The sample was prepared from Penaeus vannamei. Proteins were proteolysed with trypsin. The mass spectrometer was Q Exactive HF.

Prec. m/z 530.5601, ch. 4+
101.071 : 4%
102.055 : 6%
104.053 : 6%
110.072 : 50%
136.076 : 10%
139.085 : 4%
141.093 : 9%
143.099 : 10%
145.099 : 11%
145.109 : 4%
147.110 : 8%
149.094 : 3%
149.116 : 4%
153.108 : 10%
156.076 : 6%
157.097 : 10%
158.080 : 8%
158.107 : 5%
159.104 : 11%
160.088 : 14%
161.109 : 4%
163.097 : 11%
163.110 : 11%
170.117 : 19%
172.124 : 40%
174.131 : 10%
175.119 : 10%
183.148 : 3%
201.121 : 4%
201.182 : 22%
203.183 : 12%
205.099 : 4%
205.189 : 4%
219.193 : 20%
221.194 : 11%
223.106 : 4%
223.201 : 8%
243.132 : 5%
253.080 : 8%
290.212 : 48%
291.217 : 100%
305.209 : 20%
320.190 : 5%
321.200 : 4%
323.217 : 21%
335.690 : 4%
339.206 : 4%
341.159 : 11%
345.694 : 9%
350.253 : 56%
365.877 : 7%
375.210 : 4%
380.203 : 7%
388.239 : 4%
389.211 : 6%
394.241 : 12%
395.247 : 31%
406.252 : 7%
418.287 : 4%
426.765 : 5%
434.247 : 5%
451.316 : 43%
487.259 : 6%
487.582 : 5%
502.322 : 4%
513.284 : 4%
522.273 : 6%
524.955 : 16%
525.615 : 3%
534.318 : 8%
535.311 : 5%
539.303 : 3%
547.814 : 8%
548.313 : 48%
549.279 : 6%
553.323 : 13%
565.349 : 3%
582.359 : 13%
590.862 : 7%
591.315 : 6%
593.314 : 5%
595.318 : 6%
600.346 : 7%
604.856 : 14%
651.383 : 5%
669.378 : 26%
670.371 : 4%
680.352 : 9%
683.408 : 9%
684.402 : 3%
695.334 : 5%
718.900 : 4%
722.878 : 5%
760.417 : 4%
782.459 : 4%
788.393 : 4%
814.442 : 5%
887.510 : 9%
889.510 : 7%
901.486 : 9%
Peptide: (itraq8)-EDNK(itraq8)LEVTMK(itraq8)
Confidence: very high, 99%
Other contenders: nothing close
Calculated monoisotopic mass: 2118.2123 Da
Bonds covered: 8 of 9
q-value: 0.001
Source protein: Peptidase M3A/M3B catalytic domain-containing protein (C7M84_019277, A0A3R7PE80)
Protein positions: 199-208
Explained peaks: 451.316 -> y1 +K(itraq8), 582.359 -> y2 +M, 683.408 -> y3 +T, 782.459 -> y4 +V, 434.247 -> b1 +(itraq8)-E, 549.279 -> b2 +D, 548.313 -> b4^2+ +NK(itraq8), 604.856 -> b5^2+ +L, 669.378 -> b6^2+ +E, 718.900 -> b7^2+ +V, 539.303 -> b4-H2O^2+, 760.417 -> b8-H2O^2+, 406.252 -> a1, 102.055 -> imm. E, 104.053 -> imm. M, 305.209 -> whole tag